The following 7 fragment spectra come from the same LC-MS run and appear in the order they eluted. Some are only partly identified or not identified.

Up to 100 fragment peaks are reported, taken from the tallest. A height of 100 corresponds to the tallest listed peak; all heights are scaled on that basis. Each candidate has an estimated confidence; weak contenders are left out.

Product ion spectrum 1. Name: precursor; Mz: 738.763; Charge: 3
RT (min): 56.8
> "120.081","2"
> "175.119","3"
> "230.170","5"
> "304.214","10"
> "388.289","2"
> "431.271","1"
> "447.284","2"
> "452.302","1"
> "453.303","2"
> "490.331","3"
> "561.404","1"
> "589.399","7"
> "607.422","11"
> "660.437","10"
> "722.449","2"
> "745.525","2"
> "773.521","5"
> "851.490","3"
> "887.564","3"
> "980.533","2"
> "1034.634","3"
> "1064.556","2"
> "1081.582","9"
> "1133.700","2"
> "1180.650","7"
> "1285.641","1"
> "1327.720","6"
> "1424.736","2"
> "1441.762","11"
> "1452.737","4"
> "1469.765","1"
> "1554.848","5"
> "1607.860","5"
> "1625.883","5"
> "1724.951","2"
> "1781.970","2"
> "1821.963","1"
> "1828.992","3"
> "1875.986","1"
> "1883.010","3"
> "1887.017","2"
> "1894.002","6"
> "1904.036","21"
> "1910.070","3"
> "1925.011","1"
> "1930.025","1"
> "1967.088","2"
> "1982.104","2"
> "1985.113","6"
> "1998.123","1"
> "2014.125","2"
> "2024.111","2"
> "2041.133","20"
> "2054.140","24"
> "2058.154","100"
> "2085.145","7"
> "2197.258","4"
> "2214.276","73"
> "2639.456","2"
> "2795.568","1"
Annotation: 120.081 -> immonium F | 175.119 -> y1 | 304.214 -> y2^2+ | 490.331 -> b2 | 561.404 -> a3 | 589.399 -> b3 | 607.422 -> y2 | 660.437 -> b4 | 722.449 -> y3 | 745.525 -> a5 | 773.521 -> b5 | 851.490 -> y4 | 887.564 -> b6 | 980.533 -> y5 | 1034.634 -> b7 | 1064.556 -> y6-NH3 | 1081.582 -> y6 | 1133.700 -> b8 | 1180.650 -> y7 | 1327.720 -> y8 | 1424.736 -> y9-NH3 | 1441.762 -> y9 | 1554.848 -> y10 | 1607.860 -> b12 | 1625.883 -> y11 | 1724.951 -> y12 | 1781.970 -> y13 | 2214.276 -> precursor
Call: [TMTpro]-KGVAINFVTEEDK[TMTpro]R
P(correct): 50%
Alternative assignments: K[TMTpro]GVAINFVTEEDK[TMTpro]R, 45%
Protein match: Eukaryotic initiation factor 4A-II (Eif4a2, Q5RKI1) | Taxon: Rattus norvegicus

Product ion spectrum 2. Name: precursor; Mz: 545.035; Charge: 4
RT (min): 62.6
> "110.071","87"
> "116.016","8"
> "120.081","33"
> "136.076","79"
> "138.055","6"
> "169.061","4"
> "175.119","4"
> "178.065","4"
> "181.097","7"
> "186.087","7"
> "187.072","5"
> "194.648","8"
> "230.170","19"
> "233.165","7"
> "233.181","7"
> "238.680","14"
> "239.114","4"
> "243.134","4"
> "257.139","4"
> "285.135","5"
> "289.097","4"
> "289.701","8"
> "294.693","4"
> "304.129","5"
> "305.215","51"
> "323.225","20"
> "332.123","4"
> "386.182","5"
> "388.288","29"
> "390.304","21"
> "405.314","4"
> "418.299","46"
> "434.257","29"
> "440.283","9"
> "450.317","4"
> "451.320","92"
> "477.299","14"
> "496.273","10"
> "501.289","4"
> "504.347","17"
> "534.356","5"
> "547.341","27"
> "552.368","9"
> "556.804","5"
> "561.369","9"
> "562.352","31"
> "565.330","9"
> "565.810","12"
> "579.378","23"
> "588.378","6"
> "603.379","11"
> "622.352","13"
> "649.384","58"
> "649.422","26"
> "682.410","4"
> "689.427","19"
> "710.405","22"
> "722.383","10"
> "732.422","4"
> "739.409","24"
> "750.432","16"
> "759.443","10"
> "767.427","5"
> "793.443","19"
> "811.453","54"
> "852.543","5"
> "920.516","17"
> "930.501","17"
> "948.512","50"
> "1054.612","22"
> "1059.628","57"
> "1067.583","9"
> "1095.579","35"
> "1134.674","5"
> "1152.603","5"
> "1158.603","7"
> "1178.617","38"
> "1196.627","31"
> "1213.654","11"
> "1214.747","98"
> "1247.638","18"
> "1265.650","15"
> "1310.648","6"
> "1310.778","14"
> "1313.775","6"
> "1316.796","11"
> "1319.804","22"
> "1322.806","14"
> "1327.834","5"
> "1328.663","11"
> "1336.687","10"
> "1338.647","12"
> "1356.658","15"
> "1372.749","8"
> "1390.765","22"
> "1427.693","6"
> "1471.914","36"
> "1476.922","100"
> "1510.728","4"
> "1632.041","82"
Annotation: 110.071 -> immonium H | 120.081 -> immonium F | 136.076 -> immonium Y | 305.215 -> tag ion | 386.182 -> internal-THF | 434.257 -> b1 | 451.320 -> y1 | 534.356 -> y2-H2O | 547.341 -> b2 | 552.368 -> y2 | 649.384 -> y3 | 682.410 -> a3 | 710.405 -> b3 | 732.422 -> y4-H2O | 750.432 -> y4 | 793.443 -> b4-H2O | 811.453 -> b4 | 920.516 -> a5 | 930.501 -> b5-H2O | 948.512 -> b5 | 1067.583 -> a6 | 1095.579 -> b6 | 1178.617 -> b7-H2O | 1196.627 -> b7 | 1328.663 -> a8 | 1338.647 -> b8-H2O | 1356.658 -> b8 | 1427.693 -> b9 | 1510.728 -> b10-H2O
Call: [TMTpro]-EIYTHFTC[Carbamidomethyl]ATD[Dehydrated]TK[TMTpro]
P(correct): 60%
Alternative assignments: [TMTpro]-EIYTHFTC[Carbamidomethyl]ATDT[Dehydrated]K[TMTpro], 20%; [TMTpro]-EIYTHFTC[Carbamidomethyl]AT[Dehydrated]DTK[TMTpro], 10%

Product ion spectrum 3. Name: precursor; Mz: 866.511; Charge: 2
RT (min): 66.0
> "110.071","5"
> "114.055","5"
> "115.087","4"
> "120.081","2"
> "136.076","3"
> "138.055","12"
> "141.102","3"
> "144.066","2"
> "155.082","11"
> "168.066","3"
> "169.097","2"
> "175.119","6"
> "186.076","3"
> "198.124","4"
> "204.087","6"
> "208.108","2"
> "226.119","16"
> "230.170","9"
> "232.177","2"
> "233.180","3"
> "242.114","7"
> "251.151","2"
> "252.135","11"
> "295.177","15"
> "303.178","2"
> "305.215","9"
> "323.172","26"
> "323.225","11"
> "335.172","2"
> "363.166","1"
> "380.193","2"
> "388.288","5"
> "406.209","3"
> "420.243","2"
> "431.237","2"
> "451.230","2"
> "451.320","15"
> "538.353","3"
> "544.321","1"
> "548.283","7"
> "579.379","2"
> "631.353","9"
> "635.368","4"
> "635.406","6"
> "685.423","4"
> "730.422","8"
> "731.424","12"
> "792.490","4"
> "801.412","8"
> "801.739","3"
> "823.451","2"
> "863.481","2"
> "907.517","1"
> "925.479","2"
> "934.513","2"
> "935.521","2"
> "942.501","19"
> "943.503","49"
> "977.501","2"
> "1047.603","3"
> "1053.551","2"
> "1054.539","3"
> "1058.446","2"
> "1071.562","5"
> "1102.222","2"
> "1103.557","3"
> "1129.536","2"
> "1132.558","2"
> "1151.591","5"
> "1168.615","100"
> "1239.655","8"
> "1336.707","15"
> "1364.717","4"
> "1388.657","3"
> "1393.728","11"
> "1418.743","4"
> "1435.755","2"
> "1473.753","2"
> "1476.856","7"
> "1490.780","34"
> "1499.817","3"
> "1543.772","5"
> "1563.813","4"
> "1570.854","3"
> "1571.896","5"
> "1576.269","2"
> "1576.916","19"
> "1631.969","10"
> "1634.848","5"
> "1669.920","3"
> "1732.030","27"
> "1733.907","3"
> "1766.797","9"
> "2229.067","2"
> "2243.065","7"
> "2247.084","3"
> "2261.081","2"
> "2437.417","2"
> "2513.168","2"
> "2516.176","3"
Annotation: 120.081 -> immonium F | 305.215 -> tag ion | 451.320 -> y1 | 538.353 -> y2 | 635.368 -> b3 | 685.423 -> y3 | 863.481 -> b5 | 934.513 -> b6 | 935.521 -> b6 isotope | 1047.603 -> b7
Call: K[TMTpro]SDVEAIFSK[TMTpro]
P(correct): 70%
Alternative assignments: -

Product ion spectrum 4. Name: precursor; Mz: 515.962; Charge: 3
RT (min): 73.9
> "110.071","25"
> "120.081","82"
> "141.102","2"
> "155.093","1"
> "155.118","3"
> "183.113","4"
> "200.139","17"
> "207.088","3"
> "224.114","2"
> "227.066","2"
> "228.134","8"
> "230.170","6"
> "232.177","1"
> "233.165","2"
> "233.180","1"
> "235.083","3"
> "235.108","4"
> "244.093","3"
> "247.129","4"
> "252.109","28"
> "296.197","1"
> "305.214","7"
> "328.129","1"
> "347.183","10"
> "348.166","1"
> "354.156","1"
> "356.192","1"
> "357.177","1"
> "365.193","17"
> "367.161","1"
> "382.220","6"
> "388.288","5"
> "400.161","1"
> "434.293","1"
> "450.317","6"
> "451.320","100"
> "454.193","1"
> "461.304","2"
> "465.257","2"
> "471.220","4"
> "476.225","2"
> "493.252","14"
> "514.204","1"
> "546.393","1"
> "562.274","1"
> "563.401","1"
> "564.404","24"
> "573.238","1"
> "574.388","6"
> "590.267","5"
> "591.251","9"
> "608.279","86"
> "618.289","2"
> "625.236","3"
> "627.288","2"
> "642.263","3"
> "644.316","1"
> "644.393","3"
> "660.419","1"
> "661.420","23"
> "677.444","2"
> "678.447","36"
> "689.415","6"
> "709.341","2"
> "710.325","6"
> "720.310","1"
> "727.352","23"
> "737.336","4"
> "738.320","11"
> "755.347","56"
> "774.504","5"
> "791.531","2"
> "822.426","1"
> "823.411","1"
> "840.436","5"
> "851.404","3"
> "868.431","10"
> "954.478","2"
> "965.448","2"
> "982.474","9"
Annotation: 110.071 -> immonium H | 120.081 -> immonium F | 200.139 -> internal-NL-CO | 224.114 -> a2 | 228.134 -> internal-NL | 235.083 -> b2-NH3 | 244.093 -> internal-QD | 247.129 -> b4^2+ | 252.109 -> b2 | 305.214 -> tag ion | 347.183 -> b3-H2O | 348.166 -> b3-NH3 | 356.192 -> internal-NLQ | 357.177 -> internal-LQD | 365.193 -> b3 | 434.293 -> y1-NH3 | 451.320 -> y1 | 465.257 -> a4 | 471.220 -> internal-NLQD | 476.225 -> b4-NH3 | 493.252 -> b4 | 546.393 -> y2-H2O | 564.404 -> y2 | 590.267 -> b5-H2O | 591.251 -> b5-NH3 | 608.279 -> b5 | 661.420 -> y3-NH3 | 678.447 -> y3 | 727.352 -> a6 | 737.336 -> b6-H2O | 738.320 -> b6-NH3 | 755.347 -> b6 | 774.504 -> y4-NH3 | 791.531 -> y4 | 840.436 -> a7 | 851.404 -> b7-NH3 | 868.431 -> b7 | 954.478 -> a8 | 965.448 -> b8-NH3 | 982.474 -> b8
Call: HNLQDFINIK[TMTpro]
P(correct): 99%
Alternative assignments: -
Protein match: Microtubule-associated protein 1B (Map1b, P15205) | Taxon: Rattus norvegicus | Residues whose order the peaks leave open: H1-N2

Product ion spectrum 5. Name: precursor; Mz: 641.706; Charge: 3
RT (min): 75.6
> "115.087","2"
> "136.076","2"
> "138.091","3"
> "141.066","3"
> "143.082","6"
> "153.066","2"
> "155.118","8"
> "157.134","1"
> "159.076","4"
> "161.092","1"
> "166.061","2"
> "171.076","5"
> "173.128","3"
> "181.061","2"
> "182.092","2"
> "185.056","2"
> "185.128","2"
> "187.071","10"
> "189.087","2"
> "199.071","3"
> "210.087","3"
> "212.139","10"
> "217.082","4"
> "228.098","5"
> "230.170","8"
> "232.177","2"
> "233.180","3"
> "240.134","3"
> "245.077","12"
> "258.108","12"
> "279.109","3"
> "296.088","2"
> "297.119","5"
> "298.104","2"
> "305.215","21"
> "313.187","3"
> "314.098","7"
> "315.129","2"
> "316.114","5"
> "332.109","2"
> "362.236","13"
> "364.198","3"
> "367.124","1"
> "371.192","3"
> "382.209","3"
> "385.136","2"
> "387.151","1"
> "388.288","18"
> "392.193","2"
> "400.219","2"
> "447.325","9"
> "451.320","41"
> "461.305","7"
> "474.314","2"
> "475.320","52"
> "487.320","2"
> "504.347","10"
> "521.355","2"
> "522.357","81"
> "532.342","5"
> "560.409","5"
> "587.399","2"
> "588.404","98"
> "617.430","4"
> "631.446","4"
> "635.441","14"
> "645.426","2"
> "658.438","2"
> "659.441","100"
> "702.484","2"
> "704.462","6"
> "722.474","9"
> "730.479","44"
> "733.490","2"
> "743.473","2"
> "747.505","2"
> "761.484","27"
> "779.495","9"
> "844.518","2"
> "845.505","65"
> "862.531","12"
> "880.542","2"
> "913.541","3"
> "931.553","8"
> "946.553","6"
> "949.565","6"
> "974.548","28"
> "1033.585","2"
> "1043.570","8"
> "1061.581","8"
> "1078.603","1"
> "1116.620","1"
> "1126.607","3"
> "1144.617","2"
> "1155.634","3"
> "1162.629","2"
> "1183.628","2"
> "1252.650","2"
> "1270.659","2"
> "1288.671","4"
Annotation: 115.087 -> internal-AA-CO | 141.066 -> internal-T[Dehydrated]G | 143.082 -> internal-AA | 153.066 -> internal-ST[Dehydrated]-H2O | 157.134 -> internal-LA-CO | 159.076 -> internal-AD-CO | 171.076 -> internal-ST[Dehydrated] | 185.128 -> internal-LA | 187.071 -> internal-AD | 189.087 -> internal-ES-CO | 199.071 -> internal-ES-H2O | 210.087 -> internal-ST[Dehydrated]G-H2O | 217.082 -> internal-ES | 228.098 -> internal-ST[Dehydrated]G | 245.077 -> internal-DE | 258.108 -> internal-AAD | 298.104 -> internal-ADE-H2O | 305.215 -> tag ion | 314.098 -> internal-DES-H2O | 315.129 -> internal-ST[Dehydrated]GS | 316.114 -> internal-ADE | 332.109 -> internal-DES | 362.236 -> b1 | 371.192 -> internal-LAAD | 387.151 -> internal-AADE | 447.325 -> a2 | 451.320 -> y1 | 475.320 -> b2 | 504.347 -> y2-H2O | 522.357 -> y2 | 560.409 -> a3 | 588.404 -> b3 | 617.430 -> y3-H2O | 631.446 -> a4 | 635.441 -> y3 | 659.441 -> b4 | 702.484 -> a5 | 704.462 -> y4-H2O | 722.474 -> y4 | 730.479 -> b5 | 761.484 -> y5-H2O | 779.495 -> y5 | 844.518 -> y6-H2O | 845.505 -> b6 | 862.531 -> y6 | 931.553 -> y7-H2O | 946.553 -> a7 | 949.565 -> y7 | 974.548 -> b7 | 1033.585 -> a8 | 1043.570 -> b8-H2O | 1061.581 -> b8 | 1078.603 -> y8 | 1116.620 -> a9 | 1126.607 -> b9-H2O | 1144.617 -> b9 | 1183.628 -> b10-H2O | 1270.659 -> b11-H2O | 1288.671 -> b11
Call: [TMTpro]-GILAADEST[Dehydrated]GSIAK[TMTpro]
P(correct): 75%
Alternative assignments: [TMTpro]-GILAADESTGS[Dehydrated]IAK[TMTpro], 10%

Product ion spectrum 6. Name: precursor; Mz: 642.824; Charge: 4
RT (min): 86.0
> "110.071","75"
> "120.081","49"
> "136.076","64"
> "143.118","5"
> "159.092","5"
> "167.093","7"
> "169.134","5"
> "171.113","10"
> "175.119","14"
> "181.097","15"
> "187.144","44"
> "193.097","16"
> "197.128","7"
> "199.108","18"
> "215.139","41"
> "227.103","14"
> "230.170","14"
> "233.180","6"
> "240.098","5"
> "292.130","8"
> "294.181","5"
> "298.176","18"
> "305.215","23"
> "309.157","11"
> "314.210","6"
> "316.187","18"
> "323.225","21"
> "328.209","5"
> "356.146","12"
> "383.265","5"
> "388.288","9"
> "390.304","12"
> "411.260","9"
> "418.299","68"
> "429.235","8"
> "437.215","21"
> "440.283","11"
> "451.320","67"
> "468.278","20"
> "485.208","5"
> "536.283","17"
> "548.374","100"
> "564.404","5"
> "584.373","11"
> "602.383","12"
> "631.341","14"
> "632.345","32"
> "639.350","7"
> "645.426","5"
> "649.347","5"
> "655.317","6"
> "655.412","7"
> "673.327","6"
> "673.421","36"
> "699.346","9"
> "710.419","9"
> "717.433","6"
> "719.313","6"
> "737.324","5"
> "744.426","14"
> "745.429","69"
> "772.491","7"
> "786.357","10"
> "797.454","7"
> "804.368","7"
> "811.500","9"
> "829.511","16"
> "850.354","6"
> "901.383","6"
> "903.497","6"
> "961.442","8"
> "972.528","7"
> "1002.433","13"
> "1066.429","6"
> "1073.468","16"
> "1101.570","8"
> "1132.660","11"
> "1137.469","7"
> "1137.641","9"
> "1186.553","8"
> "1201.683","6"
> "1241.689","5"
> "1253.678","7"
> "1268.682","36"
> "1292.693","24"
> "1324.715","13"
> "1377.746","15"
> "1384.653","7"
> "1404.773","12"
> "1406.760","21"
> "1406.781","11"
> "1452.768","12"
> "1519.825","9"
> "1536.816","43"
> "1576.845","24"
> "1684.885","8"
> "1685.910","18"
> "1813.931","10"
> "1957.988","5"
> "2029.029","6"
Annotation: 136.076 -> immonium Y | 175.119 -> y1 | 305.215 -> tag ion | 390.304 -> a1 | 418.299 -> b1 | 584.373 -> b3-H2O | 602.383 -> b3 | 645.426 -> a4 | 655.412 -> b4-H2O | 673.327 -> y6-CH4SO | 673.421 -> b4 | 719.313 -> y6-H2O | 737.324 -> y6 | 772.491 -> b5 | 804.368 -> y7-CH4SO | 811.500 -> b6-H2O | 829.511 -> b6 | 850.354 -> y7-H2O | 1002.433 -> y9-CH4SO | 1066.429 -> y9 | 1073.468 -> y10-CH4SO | 1137.469 -> y10 | 1186.553 -> y11-CH4SO | 1384.653 -> y13-CH4SO
Call: [TMTpro]-IPSAVGYQPTLAT[Dehydrated]DMGTM[Oxidation]QER
P(correct): 25%
Alternative assignments: [TMTpro]-IPSAVGYQPTLATDMGT[Dehydrated]M[Oxidation]QER, 25%; [TMTpro]-IPSAVGYQPTLATDMGTM[Oxidation]QE[Dehydrated]R, 10%; [TMTpro]-IPSAVGYQPTLATD[Dehydrated]MGTM[Oxidation]QER, 10%

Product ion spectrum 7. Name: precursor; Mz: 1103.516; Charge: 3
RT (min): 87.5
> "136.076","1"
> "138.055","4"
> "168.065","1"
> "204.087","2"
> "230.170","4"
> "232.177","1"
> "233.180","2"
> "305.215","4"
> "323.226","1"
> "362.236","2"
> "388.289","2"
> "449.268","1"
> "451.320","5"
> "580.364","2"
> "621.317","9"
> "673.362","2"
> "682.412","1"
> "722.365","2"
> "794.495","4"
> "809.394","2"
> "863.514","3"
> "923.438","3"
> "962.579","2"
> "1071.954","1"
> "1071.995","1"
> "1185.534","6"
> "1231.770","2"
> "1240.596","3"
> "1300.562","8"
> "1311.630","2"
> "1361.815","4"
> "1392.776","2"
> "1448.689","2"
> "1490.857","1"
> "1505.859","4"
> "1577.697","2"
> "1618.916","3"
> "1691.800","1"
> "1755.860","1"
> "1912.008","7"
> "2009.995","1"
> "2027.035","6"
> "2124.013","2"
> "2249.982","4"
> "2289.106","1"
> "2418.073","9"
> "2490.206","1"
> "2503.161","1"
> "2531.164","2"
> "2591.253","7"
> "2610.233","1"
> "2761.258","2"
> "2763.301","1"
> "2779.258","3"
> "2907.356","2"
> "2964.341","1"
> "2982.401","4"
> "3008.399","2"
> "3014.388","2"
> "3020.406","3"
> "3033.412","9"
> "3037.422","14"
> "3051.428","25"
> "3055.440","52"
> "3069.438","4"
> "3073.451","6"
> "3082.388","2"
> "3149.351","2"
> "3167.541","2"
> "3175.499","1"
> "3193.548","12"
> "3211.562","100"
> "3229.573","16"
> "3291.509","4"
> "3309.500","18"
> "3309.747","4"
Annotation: 136.076 -> immonium Y | 305.215 -> tag ion | 362.236 -> b1 | 449.268 -> b2 | 451.320 -> y1 | 580.364 -> y2 | 621.317 -> b4 | 722.365 -> b5 | 794.495 -> y4 | 809.394 -> b6 | 863.514 -> y5-H3PO4 | 923.438 -> b7 | 962.579 -> y6-H3PO4 | 1185.534 -> b9 | 1231.770 -> y8-H3PO4 | 1300.562 -> b10 | 2124.013 -> y14
Call: [TMTpro]-GSGDTSNFDDYEEEEIRVS[Phospho]ITEK[TMTpro]
P(correct): 90%
Alternative assignments: -
Protein match: cAMP-dependent protein kinase catalytic subunit beta (Prkacb, P68182) | Taxon: Rattus norvegicus | Residues whose order the peaks leave open: G3-D4, F8-D9, Y11-S19, I20-T21

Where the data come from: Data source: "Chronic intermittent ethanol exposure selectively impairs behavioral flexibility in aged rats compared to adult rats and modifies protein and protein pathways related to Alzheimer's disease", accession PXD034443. The biological material was derived from Rattus norvegicus. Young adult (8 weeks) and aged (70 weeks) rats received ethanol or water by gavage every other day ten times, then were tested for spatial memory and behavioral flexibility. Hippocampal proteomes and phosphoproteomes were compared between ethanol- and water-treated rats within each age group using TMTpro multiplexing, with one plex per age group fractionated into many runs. Sample details: material: hippocampus; time: young adult (8 weeks old at start); tmt mix: ethanol gavage and water gavage rats; fraction: 3. Enzyme: trypsin. Acquired on Q Exactive HF.